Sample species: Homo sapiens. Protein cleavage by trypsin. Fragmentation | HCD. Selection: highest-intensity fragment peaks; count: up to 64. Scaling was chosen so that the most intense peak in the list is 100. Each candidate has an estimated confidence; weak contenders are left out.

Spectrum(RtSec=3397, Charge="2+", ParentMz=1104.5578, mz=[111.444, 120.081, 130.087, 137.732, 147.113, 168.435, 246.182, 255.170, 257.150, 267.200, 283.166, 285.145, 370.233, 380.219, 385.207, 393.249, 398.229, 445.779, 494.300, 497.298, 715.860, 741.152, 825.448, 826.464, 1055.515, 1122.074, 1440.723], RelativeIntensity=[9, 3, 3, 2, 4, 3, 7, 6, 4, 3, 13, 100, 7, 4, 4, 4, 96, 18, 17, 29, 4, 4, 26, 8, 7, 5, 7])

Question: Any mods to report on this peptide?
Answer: Yes. To be listed: acetylation on the N-terminus.

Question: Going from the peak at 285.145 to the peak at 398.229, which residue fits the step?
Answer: The gap equals 113.084 and corresponds to leucine or isoleucine (L/I), which has a residue mass of 113.084.

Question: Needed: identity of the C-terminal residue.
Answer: Lysine, i.e. K.

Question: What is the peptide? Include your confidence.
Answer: [Acetyl]-EILVGDVGQTVDDPYATFVK 0.99

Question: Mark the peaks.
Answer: 147.11 = y1, 246.18 = y2, 393.25 = y3, 494.30 = y4, 1055.52 = y9, 1440.72 = y13, 285.15 = b2, 398.23 = b3, 497.30 = b4, 825.45 = b8, 130.09 = y1-NH3, 380.22 = b3-H2O, 257.15 = a2, 370.23 = a3, 385.21 = LVGD internal, 120.08 = Imm-F